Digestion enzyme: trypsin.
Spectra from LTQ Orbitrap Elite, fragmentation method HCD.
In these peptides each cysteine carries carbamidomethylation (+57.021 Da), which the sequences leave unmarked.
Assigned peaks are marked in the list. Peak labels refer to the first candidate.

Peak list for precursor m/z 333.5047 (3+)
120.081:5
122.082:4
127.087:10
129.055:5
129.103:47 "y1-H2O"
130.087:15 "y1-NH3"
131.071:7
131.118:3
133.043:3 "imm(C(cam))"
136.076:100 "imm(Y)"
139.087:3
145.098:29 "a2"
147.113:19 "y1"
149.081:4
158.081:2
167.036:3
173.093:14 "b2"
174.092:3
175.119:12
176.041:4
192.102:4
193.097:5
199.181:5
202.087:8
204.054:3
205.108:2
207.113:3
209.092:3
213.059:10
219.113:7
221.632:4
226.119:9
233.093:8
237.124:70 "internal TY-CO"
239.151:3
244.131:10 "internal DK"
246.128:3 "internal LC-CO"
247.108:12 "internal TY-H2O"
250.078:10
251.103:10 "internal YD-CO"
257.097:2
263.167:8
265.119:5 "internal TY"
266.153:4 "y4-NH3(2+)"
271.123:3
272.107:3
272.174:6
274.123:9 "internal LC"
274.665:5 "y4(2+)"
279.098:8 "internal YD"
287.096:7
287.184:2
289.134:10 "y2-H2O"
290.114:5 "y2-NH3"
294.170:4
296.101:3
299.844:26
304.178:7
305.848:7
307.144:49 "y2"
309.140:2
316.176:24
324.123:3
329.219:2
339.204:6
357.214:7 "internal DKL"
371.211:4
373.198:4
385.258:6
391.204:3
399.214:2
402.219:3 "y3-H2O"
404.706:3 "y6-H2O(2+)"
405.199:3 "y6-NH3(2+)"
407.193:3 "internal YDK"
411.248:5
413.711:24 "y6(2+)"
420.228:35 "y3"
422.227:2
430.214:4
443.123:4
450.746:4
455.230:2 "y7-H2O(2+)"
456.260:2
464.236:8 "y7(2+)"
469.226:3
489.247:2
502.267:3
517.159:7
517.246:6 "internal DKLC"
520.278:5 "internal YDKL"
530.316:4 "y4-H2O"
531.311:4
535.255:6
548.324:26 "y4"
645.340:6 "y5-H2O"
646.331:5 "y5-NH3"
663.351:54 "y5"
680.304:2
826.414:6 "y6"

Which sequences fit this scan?
ATYDKLCK
Confidence: secure

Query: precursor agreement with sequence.
That is an error of +2.0 ppm, since the calculated m/z is 333.5040.

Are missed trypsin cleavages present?
Missed after K5; count 1.

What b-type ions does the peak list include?
b2.

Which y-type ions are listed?
y1, y2, y3, y4, y5, y6 and y7.